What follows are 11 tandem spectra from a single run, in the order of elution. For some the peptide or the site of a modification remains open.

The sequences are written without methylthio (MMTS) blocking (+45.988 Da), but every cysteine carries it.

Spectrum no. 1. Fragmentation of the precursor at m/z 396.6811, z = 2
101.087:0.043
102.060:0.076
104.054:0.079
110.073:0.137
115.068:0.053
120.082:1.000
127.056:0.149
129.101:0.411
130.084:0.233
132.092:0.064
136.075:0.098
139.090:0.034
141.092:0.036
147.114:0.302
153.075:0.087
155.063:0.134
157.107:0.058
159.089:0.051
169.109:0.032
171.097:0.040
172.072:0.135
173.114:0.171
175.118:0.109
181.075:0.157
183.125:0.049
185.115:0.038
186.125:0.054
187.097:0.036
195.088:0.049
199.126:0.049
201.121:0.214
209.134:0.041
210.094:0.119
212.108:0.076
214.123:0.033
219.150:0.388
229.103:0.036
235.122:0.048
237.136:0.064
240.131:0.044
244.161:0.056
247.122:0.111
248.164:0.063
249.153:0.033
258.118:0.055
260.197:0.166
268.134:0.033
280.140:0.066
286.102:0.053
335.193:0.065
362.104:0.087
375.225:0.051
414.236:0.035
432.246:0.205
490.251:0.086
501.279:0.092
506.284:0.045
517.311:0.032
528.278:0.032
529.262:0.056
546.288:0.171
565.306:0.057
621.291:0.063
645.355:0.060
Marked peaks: 104.054 is immonium M | 129.101 is y1-18 | 147.114 is y1 | 172.072 is b2 | 260.197 is y2 | 375.225 is y3 | 490.251 is y4 | 621.291 is y5
Peptide call: GNMDDIK - good, 90%
Chemical formula: C31H53N9O13S

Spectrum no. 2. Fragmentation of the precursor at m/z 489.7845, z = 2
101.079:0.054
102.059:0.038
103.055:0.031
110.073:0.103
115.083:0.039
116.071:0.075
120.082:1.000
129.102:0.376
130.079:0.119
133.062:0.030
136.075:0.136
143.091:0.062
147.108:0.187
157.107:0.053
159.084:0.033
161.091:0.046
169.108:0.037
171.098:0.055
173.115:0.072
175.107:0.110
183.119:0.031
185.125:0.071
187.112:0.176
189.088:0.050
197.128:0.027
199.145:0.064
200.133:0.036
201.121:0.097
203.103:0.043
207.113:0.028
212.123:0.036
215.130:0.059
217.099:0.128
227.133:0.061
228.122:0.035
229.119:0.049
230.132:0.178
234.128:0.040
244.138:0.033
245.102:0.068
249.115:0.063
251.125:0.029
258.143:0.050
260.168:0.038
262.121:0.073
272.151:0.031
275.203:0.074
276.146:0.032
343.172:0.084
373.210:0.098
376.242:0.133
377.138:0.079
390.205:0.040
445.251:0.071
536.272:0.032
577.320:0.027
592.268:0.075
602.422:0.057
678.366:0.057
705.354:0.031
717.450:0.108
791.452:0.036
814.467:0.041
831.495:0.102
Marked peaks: 120.082 is immonium F | 129.102 is y1-18 | 262.121 is b2 | 275.203 is y2 | 377.138 is b3 | 602.422 is y5 | 717.450 is y6 | 814.467 is y7-17 | 831.495 is y7
Peptide call: FNDLITKK - tentative, 50%; anything else - tentative, 50%

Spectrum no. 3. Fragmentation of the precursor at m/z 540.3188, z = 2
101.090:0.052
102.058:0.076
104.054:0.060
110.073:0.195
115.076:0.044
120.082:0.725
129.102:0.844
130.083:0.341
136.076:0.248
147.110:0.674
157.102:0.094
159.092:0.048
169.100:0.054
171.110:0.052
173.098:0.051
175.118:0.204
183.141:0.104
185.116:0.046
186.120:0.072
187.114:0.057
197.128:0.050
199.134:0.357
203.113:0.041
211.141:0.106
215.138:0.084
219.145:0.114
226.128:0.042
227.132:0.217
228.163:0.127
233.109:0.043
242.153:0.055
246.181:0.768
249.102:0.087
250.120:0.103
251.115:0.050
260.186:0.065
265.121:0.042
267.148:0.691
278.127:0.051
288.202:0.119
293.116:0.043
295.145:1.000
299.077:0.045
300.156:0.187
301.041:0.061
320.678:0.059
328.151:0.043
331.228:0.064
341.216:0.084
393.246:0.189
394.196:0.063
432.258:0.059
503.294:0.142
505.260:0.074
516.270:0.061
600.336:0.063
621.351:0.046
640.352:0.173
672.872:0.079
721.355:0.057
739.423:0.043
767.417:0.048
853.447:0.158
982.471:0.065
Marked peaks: 110.073 is immonium H | 175.118 is y1 | 320.678 is y6^2 | 341.216 is b3 | 432.258 is y4 | 503.294 is y5 | 640.352 is y6 | 739.423 is y7
Peptide call: LLNVHAVASR - fair, 75%; anything else - speculative, 25%

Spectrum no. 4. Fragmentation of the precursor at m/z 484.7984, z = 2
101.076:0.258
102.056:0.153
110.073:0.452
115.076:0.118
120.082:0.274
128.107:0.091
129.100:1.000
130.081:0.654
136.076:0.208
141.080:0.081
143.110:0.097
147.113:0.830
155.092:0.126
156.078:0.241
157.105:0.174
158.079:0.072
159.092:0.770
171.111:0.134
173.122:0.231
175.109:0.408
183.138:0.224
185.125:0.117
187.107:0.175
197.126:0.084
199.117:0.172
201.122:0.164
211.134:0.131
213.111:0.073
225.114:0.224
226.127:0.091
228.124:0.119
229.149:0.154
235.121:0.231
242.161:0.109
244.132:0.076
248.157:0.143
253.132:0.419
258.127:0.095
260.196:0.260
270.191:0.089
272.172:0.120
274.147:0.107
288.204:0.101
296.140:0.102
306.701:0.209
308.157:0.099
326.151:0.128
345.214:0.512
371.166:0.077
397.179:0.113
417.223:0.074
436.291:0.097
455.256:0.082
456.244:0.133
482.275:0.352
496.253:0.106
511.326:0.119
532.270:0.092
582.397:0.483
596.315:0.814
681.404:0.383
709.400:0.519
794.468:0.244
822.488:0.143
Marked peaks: 129.100 is y1-18 | 147.113 is y1 | 260.196 is y2 | 270.191 is b2 | 456.244 is DNII internal | 482.275 is b4 | 596.315 is b5 | 681.404 is y6-18 | 709.400 is b6 | 794.468 is y7-18 | 822.488 is b7
Peptide call: RIPDNIIK - fair, 75%; anything else - speculative, 25%

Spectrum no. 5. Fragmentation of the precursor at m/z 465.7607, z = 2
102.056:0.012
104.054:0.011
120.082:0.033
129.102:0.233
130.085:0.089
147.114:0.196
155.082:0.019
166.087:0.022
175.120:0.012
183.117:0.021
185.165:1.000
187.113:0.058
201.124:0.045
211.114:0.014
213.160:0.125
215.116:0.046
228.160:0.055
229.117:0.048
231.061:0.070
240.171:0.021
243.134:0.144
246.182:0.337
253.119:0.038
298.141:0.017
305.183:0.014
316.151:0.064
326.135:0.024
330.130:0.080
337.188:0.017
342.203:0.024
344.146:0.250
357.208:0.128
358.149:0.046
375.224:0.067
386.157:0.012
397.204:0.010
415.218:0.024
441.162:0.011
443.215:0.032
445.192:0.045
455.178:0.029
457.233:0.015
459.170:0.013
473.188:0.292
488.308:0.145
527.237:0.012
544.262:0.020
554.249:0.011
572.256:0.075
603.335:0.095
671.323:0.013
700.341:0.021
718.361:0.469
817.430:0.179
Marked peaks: 102.056 is immonium E | 129.102 is y1-18 | 130.085 is y1-17 | 147.114 is y1 | 201.124 is a2 | 229.117 is b2 | 246.182 is y2 | 326.135 is DVE-18 internal | 344.146 is DVE internal | 357.208 is y3-18 | 375.224 is y3 | 443.215 is DVEV internal | 457.233 is b4 | 603.335 is y5 | 817.430 is y7
Peptide call: IDVEVEVK - good, 95%
Chemical formula: C41H71N9O15

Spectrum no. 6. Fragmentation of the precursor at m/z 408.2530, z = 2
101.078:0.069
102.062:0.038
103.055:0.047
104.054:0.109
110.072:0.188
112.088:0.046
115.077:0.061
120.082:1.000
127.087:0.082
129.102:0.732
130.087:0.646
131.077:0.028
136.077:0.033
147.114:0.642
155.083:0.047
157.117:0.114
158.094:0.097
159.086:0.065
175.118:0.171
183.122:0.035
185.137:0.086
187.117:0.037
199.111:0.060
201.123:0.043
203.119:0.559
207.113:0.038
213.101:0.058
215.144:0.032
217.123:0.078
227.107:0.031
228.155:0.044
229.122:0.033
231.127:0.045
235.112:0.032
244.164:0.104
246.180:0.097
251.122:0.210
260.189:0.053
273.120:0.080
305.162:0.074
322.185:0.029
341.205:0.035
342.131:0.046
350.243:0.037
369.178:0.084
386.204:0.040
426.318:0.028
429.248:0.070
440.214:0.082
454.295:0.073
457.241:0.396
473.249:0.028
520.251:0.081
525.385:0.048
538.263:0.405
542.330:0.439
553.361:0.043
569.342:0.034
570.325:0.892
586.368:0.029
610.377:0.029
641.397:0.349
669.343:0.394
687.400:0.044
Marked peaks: no ion series assigned
Peptide call: unidentified

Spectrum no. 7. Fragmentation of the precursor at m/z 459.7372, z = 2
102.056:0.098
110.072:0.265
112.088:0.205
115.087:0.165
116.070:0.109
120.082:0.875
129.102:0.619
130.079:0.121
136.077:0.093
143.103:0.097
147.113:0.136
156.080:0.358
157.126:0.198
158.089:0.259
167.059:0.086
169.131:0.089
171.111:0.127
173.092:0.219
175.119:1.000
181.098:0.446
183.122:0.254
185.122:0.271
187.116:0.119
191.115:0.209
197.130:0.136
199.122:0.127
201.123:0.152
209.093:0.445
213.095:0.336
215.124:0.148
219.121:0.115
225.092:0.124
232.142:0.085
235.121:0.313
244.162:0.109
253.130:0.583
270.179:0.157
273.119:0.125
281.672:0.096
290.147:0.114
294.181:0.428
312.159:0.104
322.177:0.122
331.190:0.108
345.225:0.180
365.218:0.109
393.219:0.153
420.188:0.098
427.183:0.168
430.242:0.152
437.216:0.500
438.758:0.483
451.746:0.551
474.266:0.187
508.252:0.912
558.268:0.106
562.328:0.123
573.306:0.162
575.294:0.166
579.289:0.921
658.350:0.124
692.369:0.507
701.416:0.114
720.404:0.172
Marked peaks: 102.056 is a1 | 112.088 is immonium R-17 | 120.082 is immonium F | 175.119 is y1 | 209.093 is b2-18 | 273.119 is y2-17 | 290.147 is y2 | 322.177 is b3-18 | 393.219 is b4-18 | 420.188 is y3-17 | 437.216 is y3 | 508.252 is y4 | 579.289 is y5 | 692.369 is y6
Peptide call: EPLAAFDR - firm, 98%
Chemical formula: C41H63N11O13

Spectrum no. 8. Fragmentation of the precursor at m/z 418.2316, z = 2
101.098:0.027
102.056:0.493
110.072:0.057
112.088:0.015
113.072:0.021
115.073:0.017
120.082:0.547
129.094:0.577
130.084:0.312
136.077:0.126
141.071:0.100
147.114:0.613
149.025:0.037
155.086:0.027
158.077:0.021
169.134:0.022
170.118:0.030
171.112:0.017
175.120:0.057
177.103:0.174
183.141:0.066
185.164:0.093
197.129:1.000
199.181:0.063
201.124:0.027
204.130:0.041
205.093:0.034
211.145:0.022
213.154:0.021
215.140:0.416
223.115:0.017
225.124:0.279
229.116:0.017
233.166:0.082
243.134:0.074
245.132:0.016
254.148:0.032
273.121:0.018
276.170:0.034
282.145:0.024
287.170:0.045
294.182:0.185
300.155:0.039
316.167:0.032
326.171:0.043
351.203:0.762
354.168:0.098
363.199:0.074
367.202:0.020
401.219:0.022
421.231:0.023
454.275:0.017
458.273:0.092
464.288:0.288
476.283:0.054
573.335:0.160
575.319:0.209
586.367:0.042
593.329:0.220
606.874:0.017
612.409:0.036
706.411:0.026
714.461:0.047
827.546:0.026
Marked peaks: 102.056 is a1 | 120.082 is immonium F | 147.114 is y1 | 171.112 is IG internal | 215.140 is a2 | 225.124 is b2-18 | 243.134 is b2 | 276.170 is y2-18 | 282.145 is EIG-18 internal | 294.182 is y2 | 300.155 is EIG internal | 351.203 is y3 | 354.168 is b3-18 | 464.288 is y4 | 575.319 is y5-18 | 593.329 is y5 | 706.411 is y6
Peptide call: ELEIGFK - firm, 98%
Chemical formula: C39H62N8O12

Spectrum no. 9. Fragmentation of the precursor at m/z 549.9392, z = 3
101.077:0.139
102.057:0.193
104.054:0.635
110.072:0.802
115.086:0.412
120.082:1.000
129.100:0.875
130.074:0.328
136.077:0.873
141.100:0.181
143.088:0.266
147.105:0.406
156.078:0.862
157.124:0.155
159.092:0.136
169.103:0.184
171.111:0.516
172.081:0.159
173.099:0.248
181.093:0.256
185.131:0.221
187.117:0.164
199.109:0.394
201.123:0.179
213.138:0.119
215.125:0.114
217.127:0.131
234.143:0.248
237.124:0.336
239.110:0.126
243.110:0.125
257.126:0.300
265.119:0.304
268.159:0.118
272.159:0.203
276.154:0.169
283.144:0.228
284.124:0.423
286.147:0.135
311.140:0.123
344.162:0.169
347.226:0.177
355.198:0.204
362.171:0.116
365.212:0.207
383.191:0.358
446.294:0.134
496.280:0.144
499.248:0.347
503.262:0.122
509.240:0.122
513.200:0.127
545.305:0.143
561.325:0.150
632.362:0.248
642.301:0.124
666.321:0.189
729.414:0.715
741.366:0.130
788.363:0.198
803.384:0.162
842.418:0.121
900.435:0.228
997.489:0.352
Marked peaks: 102.057 is immonium E | 104.054 is immonium M | 120.082 is immonium F | 130.074 is b2-17^2 | 136.077 is immonium Y | 234.143 is y2 | 272.159 is y5-18^2 | 284.124 is PAD internal | 347.226 is y3 | 365.212 is y7^2 | 383.191 is PADV internal | 446.294 is y4 | 496.280 is PADVL internal | 513.200 is YGYE internal | 561.325 is y5 | 632.362 is y6 | 642.301 is b5-17 | 729.414 is y7 | 788.363 is b6
Peptide call: FKYGYEMPADVLSK - good, 95%
Chemical formula: C77H114N16O22S; Protein: Proteasome subunit alpha type (KY290_011454, A0ABQ7W3B0); Location: 103-116; Taxon: Solanum tuberosum

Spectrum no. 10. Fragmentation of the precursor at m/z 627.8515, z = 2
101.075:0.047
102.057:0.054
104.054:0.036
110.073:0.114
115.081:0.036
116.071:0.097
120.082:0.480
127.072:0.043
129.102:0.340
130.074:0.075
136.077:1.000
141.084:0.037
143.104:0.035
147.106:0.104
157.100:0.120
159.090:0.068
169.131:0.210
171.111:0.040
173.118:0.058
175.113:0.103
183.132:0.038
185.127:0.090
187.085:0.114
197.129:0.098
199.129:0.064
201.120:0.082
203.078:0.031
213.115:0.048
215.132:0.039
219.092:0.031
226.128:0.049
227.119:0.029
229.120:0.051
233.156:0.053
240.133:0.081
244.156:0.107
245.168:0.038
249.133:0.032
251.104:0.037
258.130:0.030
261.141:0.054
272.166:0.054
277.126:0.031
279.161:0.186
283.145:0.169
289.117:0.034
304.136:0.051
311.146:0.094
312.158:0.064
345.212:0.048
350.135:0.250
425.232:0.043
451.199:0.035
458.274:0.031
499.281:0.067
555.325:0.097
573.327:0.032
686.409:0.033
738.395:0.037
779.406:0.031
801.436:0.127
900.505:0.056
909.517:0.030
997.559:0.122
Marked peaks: 129.102 is y1-18 | 240.133 is b3-18 | 345.212 is y3 | 499.281 is y9^2 | 573.327 is y5 | 686.409 is y6 | 801.436 is y7 | 900.505 is y8 | 997.559 is y9
Peptide call: GSIPVDILDTPK - good, 90%
Chemical formula: C56H95N13O19

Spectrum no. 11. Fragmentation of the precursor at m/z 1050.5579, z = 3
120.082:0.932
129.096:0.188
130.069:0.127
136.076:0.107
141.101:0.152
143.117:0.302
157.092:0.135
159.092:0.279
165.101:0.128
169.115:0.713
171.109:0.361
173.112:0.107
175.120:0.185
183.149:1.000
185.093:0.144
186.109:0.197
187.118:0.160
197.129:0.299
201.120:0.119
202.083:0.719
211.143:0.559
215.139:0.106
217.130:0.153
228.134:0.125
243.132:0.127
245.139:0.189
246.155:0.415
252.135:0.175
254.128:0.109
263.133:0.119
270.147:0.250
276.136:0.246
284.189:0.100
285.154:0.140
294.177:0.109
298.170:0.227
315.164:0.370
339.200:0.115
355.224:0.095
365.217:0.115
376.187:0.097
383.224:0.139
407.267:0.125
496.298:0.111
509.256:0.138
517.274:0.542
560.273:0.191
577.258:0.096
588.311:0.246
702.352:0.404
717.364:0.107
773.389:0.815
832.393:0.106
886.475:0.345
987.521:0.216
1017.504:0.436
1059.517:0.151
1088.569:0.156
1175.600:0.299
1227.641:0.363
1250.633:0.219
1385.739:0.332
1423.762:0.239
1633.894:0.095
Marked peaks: 120.082 is immonium F | 270.147 is y5^2 | 276.136 is b2 | 285.154 is GIN internal | 407.267 is VPIP internal | 509.256 is y9^2 | 773.389 is y7 | 1017.504 is y9 | 1227.641 is y11 | 1423.762 is y13 | 1633.894 is y15
Peptide call: FQTEIESGQIGINVPIPVPLPFFSFTGSK - good, 90%
Chemical formula: C149H225N33O42

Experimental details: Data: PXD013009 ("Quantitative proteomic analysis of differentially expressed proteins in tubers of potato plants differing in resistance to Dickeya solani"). This one is from Solanum tuberosum. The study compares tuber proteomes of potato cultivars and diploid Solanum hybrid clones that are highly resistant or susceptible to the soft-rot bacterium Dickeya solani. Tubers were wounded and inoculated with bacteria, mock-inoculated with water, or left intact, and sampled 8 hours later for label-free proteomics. Conditions of this sample: material: tuber tissue. Protease for the digest: trypsin. Spectra from Q Exactive.